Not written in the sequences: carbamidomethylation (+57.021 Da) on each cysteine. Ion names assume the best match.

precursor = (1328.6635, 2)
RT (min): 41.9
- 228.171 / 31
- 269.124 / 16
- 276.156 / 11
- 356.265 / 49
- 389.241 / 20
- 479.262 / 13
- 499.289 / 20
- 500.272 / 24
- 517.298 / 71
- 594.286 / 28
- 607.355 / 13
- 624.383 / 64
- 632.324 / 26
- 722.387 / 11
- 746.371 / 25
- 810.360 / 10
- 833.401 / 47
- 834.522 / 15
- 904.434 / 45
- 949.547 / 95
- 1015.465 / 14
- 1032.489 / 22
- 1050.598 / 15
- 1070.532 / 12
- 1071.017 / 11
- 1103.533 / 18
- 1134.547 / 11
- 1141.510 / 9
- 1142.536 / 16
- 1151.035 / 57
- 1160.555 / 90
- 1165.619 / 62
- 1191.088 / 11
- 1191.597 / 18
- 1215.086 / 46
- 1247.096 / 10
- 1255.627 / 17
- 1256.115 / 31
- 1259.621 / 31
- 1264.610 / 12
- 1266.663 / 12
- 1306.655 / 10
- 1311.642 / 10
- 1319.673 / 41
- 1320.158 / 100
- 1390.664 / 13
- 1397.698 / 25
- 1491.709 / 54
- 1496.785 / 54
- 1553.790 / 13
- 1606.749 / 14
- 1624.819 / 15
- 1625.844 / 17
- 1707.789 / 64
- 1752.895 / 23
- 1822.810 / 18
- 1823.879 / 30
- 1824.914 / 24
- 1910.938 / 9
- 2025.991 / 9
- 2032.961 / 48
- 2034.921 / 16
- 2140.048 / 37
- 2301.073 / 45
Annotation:
276.16 → y2 +EK
389.24 → y3 +L
517.30 → y4 +Q
632.32 → y5 +D
746.37 → y6 +N
833.40 → y7 +S
904.43 → y8 +A
1032.49 → y9 +Q
1103.53 → y10 +A
1160.56 → y11 +G
1259.62 → y12 +V
1390.66 → y13 +M
1491.71 → y14 +T
1606.75 → y15 +D
1707.79 → y16 +T
1822.81 → y17 +D
2032.96 → y19 +PL
2301.07 → y22 +PGN
1151.04 → y22^2
1215.09 → y23^2 +K
1264.61 → y24^2 +V
228.17 → b2 +KV
356.27 → b3 +K
624.38 → b6 +PGN
834.52 → b8 +PL
949.55 → b9 +D
1050.60 → b10 +T
1165.62 → b11 +D
1266.66 → b12 +T
1397.70 → b13 +M
1496.79 → b14 +V
1553.79 → b15 +G
1624.82 → b16 +A
1752.90 → b17 +Q
1910.94 → b19 +AS
2140.05 → b21 +ND
1070.53 → b21^2
1134.55 → b22^2 +Q
1191.09 → b23^2 +L
1255.63 → b24^2 +E
499.29 → y4-H2O
500.27 → y4-NH3
1015.47 → y9-NH3
1142.54 → y11-H2O
1256.12 → y24-NH3^2
607.36 → b6-NH3
1247.10 → b24-NH3^2
1319.67 → precursor-H2O^2
1320.16 → precursor-NH3^2
269.12 → internal PGN
479.26 → internal PGNPL
594.29 → internal PGNPLD
1191.60 → b23^2 iso1
Best candidate: KVKPGNPLDTDTMVGAQASNDQLEK
Probability: 0.99
Mods: none | Chemical formula: C111H186N32O41S | Cleavages seen: 21 of 24 | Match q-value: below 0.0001 | Source protein: Aldehyde dehydrogenase family protein (MXAN_5040, Q1D2C8) | Measured neutral mass: 2655.312 Da | Residues whose order the peaks leave open: P4-N6, P7-L8

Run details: The sample was taken from Myxococcus xanthus DK 1622. Experimental condition: strain: DK1622 derivative. Peptides were generated by digestion with trypsin. MS instrument: Q Exactive.